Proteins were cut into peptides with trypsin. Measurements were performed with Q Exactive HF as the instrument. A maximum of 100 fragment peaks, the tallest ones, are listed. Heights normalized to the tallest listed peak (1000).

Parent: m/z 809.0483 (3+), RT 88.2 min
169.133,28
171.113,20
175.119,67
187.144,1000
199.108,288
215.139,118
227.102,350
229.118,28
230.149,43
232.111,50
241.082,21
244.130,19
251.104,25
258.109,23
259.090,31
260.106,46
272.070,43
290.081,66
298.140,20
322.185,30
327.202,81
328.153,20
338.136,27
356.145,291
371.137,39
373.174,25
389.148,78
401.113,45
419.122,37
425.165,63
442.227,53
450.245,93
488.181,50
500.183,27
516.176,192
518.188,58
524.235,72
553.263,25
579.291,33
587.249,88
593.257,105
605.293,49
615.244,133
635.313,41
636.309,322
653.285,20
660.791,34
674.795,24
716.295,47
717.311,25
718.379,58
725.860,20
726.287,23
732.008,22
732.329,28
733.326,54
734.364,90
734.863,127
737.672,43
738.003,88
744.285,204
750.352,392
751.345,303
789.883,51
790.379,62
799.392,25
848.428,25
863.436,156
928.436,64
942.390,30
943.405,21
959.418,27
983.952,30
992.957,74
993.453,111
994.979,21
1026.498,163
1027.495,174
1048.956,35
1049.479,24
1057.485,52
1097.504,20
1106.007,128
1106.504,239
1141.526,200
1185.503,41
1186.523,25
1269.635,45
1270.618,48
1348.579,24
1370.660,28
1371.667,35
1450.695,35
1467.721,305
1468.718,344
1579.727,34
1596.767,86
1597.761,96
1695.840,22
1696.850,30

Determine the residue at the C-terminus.
Arginine [R].

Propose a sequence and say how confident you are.
TIPEEC(cam)VEPTKDYINGEQFR
ID confidence: 99%

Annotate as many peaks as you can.
y1 175.119, y2 322.185, y3 450.245, y4 579.291, y5 636.309, y6 750.352, y7 863.436, y8 1026.498, y9 1141.526, y10(2+) 635.313, y11 1370.660, y12 1467.721, y12(2+) 734.364, y13 1596.767, y14 1695.840, y14(2+) 848.428, y15(2+) 928.436, y16(2+) 992.957, y17(2+) 1057.485, y18(2+) 1106.007, y18(3+) 737.672, b2 215.139, y6-NH3 733.326, y12-NH3 1450.695, y13-NH3 1579.727, y13-H2O(2+) 789.883, y13-NH3(2+) 790.379, y16-H2O(2+) 983.952, y17-NH3(2+) 1048.956, a2 187.144, internal-PT-CO 171.113, internal-PT 199.108, internal-PE 227.102, internal-VE 229.118, internal-TK 230.149, internal-C(cam)V-CO 232.111, internal-EE-H2O 241.082, internal-KD 244.130, internal-EQ 258.109, internal-EE 259.090, internal-C(cam)V 260.106, internal-EC(cam)-H2O 272.070, internal-EC(cam) 290.081, internal-PTK 327.202, internal-EPT 328.153, internal-PEE-H2O 338.136, internal-PEE 356.145, internal-EC(cam)V-H2O 371.137, internal-EC(cam)V 389.148, internal-EEC(cam)-H2O 401.113, internal-EEC(cam) 419.122, internal-PTKD 442.227, internal-PEEC(cam) 516.176, internal-EEC(cam)V 518.188, internal-PTKDY 605.293, internal-PEEC(cam)V 615.244, internal-PTKDYI 718.379, internal-PEEC(cam)VE 744.285, y12(2+) iso1 734.863, y18(3+) iso1 738.003, y16(2+) iso1 993.453, y8 iso1 1027.495, y18(2+) iso1 1106.504, y11 iso1 1371.667, y12 iso1 1468.718, y13 iso1 1597.761, y14 iso1 1696.850